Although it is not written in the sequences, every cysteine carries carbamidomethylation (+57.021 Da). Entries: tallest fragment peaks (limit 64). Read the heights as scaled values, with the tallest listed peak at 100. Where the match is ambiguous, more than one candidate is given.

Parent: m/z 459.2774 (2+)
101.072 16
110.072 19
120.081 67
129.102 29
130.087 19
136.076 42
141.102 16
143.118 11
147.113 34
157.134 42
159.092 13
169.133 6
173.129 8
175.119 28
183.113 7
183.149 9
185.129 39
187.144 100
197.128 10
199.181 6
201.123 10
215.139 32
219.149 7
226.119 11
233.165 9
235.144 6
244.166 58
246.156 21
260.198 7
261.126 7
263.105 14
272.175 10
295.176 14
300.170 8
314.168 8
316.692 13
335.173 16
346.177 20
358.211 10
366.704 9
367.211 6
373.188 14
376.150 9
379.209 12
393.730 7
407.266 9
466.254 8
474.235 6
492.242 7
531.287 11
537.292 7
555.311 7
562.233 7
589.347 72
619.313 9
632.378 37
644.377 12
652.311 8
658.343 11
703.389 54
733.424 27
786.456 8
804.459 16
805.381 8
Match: LATPQFIK
Confidence: fairly confident
Alternatives: LATPQFLK, doubtful
Mods: none
Monoisotopic mass: 916.5382 Da
Intensity explained: 34%
Bond coverage: 6 of 7
What each peak is for the leading candidate: 147.113 y1, 260.198 y2, 407.266 y3, 632.378 y5, 316.692 y5++, 733.424 y6, 804.459 y7, 185.129 b2, 129.102 y1-H2O, 130.087 y1-NH3, 358.211 y6-H2O++, 786.456 y7-H2O, 393.730 y7-H2O++, 157.134 a2, 373.188 internal PQF, 474.235 internal TPQF, 101.072 imm Q, 120.081 imm F

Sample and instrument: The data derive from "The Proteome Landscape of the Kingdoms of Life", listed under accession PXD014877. Sample details: organism: Gallus gallus; fraction: high-pH fraction 7. For digestion, trypsin was used. Peptides were fragmented with HCD and the spectra were recorded on Q Exactive.